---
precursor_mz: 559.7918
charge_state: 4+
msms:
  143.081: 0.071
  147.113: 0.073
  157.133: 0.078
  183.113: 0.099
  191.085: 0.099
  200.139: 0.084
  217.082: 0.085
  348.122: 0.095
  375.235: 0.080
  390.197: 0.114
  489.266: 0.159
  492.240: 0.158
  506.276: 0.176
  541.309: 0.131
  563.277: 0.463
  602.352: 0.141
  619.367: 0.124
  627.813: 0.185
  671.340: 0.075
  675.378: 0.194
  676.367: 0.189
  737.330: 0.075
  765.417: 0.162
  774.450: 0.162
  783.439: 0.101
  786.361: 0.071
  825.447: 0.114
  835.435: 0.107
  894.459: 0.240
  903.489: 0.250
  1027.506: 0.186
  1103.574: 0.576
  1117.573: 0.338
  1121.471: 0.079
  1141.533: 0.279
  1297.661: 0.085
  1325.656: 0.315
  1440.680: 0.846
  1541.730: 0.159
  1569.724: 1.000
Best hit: LASEAKPAAVAAEN(deam)EEIGSHIK
Posterior probability: 0.60
Next best: none found
Ion assignments: [(147.113, "y1"), (157.133, "a2"), (541.309, "y5"), (765.417, "y7-H2O"), (783.439, "y7"), (894.459, "y8-H2O"), (1027.506, "y9")]

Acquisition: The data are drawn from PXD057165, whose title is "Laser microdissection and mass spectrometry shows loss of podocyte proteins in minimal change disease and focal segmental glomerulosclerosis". The sample originates from Homo sapiens. Sample conditions: material: kidney glomeruli (laser-microdissected, FFPE biopsy); clinical group: membranous nephropathy. The digest was prepared with trypsin. Run on Q Exactive.